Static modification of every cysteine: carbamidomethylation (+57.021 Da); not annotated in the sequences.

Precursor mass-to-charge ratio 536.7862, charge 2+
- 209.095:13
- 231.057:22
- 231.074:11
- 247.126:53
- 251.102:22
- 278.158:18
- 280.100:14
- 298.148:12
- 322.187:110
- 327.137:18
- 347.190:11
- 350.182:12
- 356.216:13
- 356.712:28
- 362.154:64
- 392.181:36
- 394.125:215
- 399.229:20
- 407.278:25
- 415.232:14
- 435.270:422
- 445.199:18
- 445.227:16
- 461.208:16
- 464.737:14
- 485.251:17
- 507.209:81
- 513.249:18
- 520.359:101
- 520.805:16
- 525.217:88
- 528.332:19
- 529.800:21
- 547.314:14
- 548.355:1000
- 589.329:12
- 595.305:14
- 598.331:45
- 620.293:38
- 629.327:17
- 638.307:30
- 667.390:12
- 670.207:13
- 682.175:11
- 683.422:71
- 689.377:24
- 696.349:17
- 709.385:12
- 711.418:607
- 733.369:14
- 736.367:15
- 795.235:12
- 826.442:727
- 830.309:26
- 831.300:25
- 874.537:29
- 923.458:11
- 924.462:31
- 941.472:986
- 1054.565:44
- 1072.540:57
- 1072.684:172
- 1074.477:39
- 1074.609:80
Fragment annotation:
247.126 → y2
322.187 → b3
356.216 → b6²⁺
362.154 → y3
392.181 → internal IYD
394.125 → internal YDD
407.278 → a4
435.270 → b4
507.209 → y4-H2O
520.359 → a5
525.217 → y4
548.355 → b5
620.293 → y5-H2O
638.307 → y5
683.422 → a6
711.418 → b6
733.369 → y6-H2O
826.442 → b7
923.458 → b8-H2O
941.472 → b8
Peptide: HALIIYDDL - 99%
Mods: none | Elemental formula: C50H77N11O15 | Precursor error: -2.1 ppm | Explained intensity: 81% | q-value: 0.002 | Observed mass: 1071.558 Da | Order not shown by the fragments: H1-L3

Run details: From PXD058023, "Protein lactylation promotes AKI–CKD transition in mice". The specimen is from Mus musculus. Recorded for this sample: material: kidney. The peptides come from proteins digested with trypsin. The data come from timsTOF Pro. These are deconvoluted peaks, so an ion of higher charge, the precursor included, can appear at its 1+ m/z.